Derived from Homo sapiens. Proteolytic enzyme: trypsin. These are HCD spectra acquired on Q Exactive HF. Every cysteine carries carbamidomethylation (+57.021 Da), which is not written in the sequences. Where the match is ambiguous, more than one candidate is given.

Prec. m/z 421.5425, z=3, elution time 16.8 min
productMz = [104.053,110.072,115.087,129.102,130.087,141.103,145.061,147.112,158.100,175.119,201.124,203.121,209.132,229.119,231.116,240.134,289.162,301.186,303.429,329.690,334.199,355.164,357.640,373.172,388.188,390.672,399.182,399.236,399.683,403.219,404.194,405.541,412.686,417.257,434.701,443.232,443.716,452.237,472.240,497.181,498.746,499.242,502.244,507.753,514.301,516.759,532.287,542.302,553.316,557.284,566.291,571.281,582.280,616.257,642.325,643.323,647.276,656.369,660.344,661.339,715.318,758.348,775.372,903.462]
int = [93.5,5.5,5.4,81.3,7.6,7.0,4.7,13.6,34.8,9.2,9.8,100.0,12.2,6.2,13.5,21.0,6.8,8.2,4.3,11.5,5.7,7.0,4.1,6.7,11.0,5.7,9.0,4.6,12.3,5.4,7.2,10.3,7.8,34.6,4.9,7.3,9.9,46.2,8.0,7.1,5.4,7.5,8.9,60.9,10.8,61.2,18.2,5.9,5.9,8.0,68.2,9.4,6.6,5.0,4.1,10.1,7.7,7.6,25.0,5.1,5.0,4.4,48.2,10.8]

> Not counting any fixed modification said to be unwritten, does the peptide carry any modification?
None.

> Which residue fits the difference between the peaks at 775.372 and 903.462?
The peaks are 128.090 apart, matching lysine (K) with residue mass 128.095.

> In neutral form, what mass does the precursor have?
Evaluating 3 × (m/z − 1.00728) gives 1261.606 Da.

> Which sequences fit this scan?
{"MVEKDQDGGRK": "99%"}

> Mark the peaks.
  104.053 immonium M
  129.102 y1-H2O
  130.087 y1-NH3
  147.112 y1
  201.124 internal VE-CO
  203.121 a2
  209.132 y4 2+
  229.119 internal VE
  231.116 b2
  355.164 internal EKD-H2O
  373.172 internal EKD
  388.188 y7 2+
  417.257 y4
  443.232 y8-H2O 2+
  443.716 y8-NH3 2+
  452.237 y8 2+
  472.240 internal VEKD
  507.753 y9-H2O 2+
  516.759 y9 2+
  532.287 y5
  557.284 y10-H2O 2+
  566.291 y10 2+
  642.325 y6-H2O
  643.323 y6-NH3
  660.344 y6
  758.348 y7-NH3
  775.372 y7
  903.462 y8

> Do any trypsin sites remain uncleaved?
2, namely after K4 and R10.

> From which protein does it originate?
Small ribosomal subunit protein eS19 (RPS19, P39019), residues 112 to 122.

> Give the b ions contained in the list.
b2.